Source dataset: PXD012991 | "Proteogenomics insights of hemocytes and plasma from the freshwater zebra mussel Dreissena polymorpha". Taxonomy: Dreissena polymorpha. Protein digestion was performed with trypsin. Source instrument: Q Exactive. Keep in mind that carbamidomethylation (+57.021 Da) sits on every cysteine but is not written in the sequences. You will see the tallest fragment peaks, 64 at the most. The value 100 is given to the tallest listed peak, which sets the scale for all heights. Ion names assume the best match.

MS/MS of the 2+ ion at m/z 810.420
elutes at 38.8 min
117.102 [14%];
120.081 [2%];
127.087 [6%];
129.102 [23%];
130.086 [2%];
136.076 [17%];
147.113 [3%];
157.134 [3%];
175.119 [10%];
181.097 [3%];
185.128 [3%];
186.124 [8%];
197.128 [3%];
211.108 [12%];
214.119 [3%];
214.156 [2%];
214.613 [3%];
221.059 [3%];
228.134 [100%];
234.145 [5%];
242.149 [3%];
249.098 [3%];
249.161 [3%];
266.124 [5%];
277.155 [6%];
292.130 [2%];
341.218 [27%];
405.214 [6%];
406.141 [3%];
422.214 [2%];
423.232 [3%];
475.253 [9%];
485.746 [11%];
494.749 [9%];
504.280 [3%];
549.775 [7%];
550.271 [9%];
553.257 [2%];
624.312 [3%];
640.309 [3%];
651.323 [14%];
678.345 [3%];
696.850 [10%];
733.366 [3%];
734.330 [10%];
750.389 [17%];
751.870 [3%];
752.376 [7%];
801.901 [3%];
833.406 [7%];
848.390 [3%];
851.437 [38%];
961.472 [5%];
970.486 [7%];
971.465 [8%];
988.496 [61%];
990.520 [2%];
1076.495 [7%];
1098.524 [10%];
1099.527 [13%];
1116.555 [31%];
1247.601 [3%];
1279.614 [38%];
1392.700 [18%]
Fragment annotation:
| m/z | ion |
|---|---|
| 175.119 | y1 +R |
| 423.232 | y3 +TF |
| 651.323 | y5 +NN |
| 750.389 | y6 +V |
| 851.437 | y7 +T |
| 988.496 | y8 +H |
| 494.749 | y8^2 |
| 1116.555 | y9 +Q |
| 1279.614 | y10 +Y |
| 640.309 | y10^2 |
| 1392.700 | y11 +I |
| 696.850 | y11^2 |
| 228.134 | b2 +VQ |
| 341.218 | b3 +I |
| 504.280 | b4 +Y |
| 733.366 | y6-17 |
| 970.486 | y8-18 |
| 971.465 | y8-17 |
| 485.746 | y8-18^2 |
| 1099.527 | y9-17 |
| 549.775 | y9-18^2 |
| 550.271 | y9-17^2 |
| 751.870 | y12-18^2 |
| 211.108 | b2-17 |
| 752.376 | b6-17 |
| 801.901 | prec-17^2 |
| 186.124 | internal VN-28 |
| 214.119 | internal VN |
| 214.156 | internal QI-28 |
| 242.149 | internal QI |
| 249.161 | internal IY-28 |
| 266.124 | internal QH |
| 277.155 | internal IY |
| 292.130 | internal YQ |
| 405.214 | internal QIY |
| 120.081 | imm. F |
| 136.076 | imm. Y |
Putative IDs:
1. VQIYQHTVNNTFR (prob. 99%)
Elemental formula: C72H110N22O21; Intensity explained: 78%; Cleavages seen: 9 of 12; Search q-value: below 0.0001; Precursor neutral mass: 1618.825 Da; Residues whose order the peaks leave open: V1-Q2, T11-F12